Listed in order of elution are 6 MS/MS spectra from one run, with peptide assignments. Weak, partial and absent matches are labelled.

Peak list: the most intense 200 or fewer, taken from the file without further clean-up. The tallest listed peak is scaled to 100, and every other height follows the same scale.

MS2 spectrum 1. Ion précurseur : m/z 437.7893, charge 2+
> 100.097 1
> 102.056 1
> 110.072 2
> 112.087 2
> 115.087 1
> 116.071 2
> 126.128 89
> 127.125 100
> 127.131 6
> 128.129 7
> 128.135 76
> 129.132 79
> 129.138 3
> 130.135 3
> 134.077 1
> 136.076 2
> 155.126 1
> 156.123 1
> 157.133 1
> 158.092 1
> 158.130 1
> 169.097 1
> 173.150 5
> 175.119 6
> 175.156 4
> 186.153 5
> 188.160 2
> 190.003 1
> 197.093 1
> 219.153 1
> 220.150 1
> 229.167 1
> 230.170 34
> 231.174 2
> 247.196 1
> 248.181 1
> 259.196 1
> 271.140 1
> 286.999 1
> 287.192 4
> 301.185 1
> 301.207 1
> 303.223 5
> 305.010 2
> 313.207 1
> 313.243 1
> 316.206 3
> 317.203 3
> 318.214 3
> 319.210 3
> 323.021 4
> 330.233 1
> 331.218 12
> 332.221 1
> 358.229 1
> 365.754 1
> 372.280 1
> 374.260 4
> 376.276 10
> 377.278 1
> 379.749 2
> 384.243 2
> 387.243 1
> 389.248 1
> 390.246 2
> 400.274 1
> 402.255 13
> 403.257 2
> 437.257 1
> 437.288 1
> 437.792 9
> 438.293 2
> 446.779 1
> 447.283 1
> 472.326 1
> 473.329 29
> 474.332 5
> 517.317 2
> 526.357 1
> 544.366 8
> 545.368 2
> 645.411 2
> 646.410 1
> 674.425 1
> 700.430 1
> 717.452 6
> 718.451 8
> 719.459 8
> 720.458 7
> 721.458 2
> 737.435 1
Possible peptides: not identified

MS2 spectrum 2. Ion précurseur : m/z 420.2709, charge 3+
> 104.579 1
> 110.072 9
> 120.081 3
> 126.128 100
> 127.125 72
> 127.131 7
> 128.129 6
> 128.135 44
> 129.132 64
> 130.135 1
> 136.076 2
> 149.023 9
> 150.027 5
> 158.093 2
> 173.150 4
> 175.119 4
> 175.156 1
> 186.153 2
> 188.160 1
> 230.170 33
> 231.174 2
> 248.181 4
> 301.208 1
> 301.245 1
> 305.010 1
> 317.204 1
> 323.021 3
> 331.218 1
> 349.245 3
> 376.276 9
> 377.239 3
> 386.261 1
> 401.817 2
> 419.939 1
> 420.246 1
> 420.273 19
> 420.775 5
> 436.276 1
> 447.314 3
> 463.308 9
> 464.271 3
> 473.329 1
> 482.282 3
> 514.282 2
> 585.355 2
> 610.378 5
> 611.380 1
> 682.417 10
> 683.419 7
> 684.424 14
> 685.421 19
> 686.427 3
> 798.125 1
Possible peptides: unknown

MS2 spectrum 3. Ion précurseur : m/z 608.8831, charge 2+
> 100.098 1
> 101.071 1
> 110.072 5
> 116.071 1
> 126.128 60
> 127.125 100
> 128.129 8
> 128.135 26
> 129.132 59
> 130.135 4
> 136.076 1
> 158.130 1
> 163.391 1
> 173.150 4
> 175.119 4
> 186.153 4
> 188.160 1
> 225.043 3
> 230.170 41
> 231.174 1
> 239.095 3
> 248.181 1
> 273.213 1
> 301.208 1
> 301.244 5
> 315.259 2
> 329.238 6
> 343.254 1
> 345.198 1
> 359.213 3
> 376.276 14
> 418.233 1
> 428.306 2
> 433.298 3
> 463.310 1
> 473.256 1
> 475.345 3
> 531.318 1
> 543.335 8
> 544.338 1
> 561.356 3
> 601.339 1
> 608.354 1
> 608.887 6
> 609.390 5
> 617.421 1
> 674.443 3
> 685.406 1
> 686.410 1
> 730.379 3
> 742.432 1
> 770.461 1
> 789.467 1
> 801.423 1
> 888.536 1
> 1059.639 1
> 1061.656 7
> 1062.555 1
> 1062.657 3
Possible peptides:
  (tmt)-VVDLQGK(tmt), 90%
What each peak is: [(101.071, "imm. Q"), (126.128, "tag reporter"), (127.125, "tag reporter"), (128.129, "tag reporter"), (128.135, "tag reporter"), (129.132, "tag reporter"), (130.135, "tag reporter"), (230.170, "whole tag"), (231.174, "whole tag iso1"), (301.244, "a1"), (329.238, "b1"), (376.276, "y1"), (428.306, "b2"), (433.298, "y2"), (543.335, "b3"), (544.338, "b3 iso1"), (561.356, "y3"), (608.887, "prec 2+"), (609.390, "prec 2+ iso1"), (674.443, "y4"), (789.467, "y5"), (888.536, "y6")]

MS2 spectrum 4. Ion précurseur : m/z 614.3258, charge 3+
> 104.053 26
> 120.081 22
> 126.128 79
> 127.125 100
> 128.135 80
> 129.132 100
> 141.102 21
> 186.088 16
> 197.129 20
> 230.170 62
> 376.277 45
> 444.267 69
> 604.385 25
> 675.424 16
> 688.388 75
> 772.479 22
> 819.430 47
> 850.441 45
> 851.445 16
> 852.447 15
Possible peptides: unassigned

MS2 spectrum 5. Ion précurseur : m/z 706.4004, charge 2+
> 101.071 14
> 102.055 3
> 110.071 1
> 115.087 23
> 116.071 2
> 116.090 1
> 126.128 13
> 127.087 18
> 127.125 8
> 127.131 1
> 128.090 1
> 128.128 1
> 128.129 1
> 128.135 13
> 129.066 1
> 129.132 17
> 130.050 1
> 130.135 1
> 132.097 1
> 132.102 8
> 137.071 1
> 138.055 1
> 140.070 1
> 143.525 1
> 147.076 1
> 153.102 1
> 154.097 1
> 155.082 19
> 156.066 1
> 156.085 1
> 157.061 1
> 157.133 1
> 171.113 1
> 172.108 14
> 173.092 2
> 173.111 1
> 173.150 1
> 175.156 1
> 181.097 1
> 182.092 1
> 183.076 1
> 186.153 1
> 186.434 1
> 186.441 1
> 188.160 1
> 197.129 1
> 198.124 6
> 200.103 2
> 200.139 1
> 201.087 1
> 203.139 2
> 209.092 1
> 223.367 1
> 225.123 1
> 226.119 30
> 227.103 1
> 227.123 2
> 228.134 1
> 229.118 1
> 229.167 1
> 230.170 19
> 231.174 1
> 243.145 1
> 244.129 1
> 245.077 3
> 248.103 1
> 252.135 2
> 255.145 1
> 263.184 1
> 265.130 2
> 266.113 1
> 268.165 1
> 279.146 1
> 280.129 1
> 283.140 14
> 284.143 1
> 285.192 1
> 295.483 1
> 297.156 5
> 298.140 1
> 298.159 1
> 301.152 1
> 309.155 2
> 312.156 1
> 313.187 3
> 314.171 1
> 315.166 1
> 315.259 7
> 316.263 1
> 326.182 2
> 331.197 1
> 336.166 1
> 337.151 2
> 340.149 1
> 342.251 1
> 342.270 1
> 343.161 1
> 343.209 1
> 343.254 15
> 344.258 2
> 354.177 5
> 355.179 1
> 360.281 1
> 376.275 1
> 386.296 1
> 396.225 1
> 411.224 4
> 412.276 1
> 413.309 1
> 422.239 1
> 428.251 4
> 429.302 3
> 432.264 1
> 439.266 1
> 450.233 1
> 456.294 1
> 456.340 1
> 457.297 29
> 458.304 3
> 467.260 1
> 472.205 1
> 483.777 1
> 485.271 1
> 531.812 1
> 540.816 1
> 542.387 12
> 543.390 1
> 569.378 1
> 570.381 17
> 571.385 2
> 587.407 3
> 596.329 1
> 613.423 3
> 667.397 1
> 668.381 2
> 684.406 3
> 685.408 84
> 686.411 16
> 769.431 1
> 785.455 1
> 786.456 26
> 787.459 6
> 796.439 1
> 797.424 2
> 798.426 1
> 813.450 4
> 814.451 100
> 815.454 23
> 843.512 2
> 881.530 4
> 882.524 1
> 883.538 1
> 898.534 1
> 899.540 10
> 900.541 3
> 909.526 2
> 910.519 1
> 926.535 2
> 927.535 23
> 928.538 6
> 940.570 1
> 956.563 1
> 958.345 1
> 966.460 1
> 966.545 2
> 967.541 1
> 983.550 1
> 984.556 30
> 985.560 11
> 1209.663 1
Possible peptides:
  (tmt)-LC(cam)IQYEK(tmt), 65%
What each peak is: [(101.071, "imm. Q"), (102.055, "imm. E"), (126.128, "tag reporter"), (127.125, "tag reporter"), (127.131, "tag reporter"), (128.128, "tag reporter"), (128.129, "tag reporter"), (128.135, "tag reporter"), (129.132, "tag reporter"), (130.135, "tag reporter"), (230.170, "whole tag"), (231.174, "whole tag iso1"), (315.259, "a1"), (316.263, "a1 iso1"), (343.254, "b1"), (344.258, "b1 iso1"), (376.275, "y1"), (485.271, "b2-H2O"), (668.381, "y3"), (796.439, "y4"), (909.526, "y5")]

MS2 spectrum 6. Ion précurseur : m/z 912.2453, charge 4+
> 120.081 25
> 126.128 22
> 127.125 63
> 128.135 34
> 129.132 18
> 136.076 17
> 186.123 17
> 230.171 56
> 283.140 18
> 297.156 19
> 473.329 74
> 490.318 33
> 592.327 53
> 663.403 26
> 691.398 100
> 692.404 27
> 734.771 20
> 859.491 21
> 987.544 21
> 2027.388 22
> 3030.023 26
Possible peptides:
  (tmt)-FQSVPAQPGQTSPLLQYFGILLDQGQLNK(tmt), 60%
What each peak is: [(120.081, "imm. F"), (126.128, "tag reporter"), (127.125, "tag reporter"), (128.135, "tag reporter"), (129.132, "tag reporter"), (136.076, "imm. Y"), (230.171, "whole tag"), (283.140, "QPG internal"), (297.156, "PAQ internal"), (490.318, "y2"), (592.327, "b3"), (663.403, "a4"), (691.398, "b4"), (692.404, "b4 iso1"), (859.491, "b6"), (987.544, "b7")]

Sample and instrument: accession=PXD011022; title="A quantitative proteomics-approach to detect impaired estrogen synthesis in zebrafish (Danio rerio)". organism=Danio rerio. Zebrafish were exposed for 21 days to the aromatase inhibitor fadrozole at 0, 0.1, 1 and 10 µg/L in a fish short-term reproduction assay to link aromatase inhibition with reproductive effects. Liver and gonad proteomes of each sex were quantified by TMT-6plex, with the dose groups and replicates pooled into one multiplexed run per tissue. Experimental condition: material: testis; time: 21 days exposure. The peptides come from proteins digested with trypsin. Spectra from Q Exactive.